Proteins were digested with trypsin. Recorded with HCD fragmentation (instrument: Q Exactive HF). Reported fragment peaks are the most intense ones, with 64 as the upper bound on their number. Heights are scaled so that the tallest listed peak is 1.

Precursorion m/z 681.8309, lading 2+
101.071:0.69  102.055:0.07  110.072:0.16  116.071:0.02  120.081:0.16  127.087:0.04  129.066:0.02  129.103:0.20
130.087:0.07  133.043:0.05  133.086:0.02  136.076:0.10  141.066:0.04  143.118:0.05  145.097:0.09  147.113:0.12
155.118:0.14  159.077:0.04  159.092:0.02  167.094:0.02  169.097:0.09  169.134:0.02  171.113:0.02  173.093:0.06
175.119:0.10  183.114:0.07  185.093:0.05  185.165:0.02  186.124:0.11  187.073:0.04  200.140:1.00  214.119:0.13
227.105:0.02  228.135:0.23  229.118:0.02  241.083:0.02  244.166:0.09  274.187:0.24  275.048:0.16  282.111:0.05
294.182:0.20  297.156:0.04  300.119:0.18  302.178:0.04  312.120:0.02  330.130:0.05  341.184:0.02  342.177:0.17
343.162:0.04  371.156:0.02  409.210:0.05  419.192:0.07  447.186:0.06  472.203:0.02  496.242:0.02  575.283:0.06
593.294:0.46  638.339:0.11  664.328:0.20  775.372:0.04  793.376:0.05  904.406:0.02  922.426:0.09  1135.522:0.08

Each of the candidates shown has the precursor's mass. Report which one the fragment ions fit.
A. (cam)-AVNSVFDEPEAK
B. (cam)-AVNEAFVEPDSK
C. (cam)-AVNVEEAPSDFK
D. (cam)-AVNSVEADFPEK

The answer is C, (cam)-AVNVEEAPSDFK. Matches (b and y ions) = 5 for A, 5 for B, 12 for C and 5 for D.

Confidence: 0.90
Ion assignments: y1 at 147.113; y2 at 294.182; y3 at 409.210; y4 at 496.242; y5 at 593.294; y6 at 664.328; y7 at 793.376; y8 at 922.426; y10 at 1135.522; b1 at 129.066; b2 at 228.135; b3 at 342.177; y1-18 at 129.103; y1-17 at 130.087; y5-18 at 575.283; y8-18 at 904.406; a1 at 101.071; a2 at 200.140; internal AP at 169.097; internal PS at 185.093; internal VN-28 at 186.124; internal VN at 214.119; internal VE at 229.118; internal PSD-18 at 282.111; internal PSD at 300.119; internal EEA-18 at 312.120; internal EEA at 330.130; internal NVE at 343.162; internal APSD at 371.156; internal PSDF at 447.186; internal NVEE at 472.203; immonium E at 102.055; immonium F at 120.081